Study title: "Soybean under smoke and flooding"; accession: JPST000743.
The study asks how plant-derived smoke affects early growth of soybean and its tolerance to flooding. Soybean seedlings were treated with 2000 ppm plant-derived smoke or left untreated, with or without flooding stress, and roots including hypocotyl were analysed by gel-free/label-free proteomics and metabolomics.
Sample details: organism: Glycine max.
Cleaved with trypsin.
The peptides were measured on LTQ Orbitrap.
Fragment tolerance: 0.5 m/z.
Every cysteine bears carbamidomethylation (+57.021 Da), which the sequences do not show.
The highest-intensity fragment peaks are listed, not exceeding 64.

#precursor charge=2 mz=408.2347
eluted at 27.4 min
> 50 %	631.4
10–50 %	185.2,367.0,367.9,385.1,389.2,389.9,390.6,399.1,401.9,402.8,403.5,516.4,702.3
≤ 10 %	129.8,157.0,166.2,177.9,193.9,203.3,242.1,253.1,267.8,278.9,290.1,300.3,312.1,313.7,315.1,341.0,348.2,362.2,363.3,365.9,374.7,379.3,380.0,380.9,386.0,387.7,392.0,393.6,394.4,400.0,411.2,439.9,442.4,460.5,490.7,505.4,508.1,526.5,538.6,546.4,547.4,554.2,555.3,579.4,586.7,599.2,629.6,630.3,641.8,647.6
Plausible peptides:
1. IADILDR: 50%
2. IADIIDR: 50%
Fragment matches, taking the likeliest candidate:
y5+ 631.4
precursor-H2O++ 399.1
y3+ 403.5
b2+ 185.2
y6+ 702.3
y4+ 516.4
b3+ 300.3
y2+ 290.1
b5+ 526.5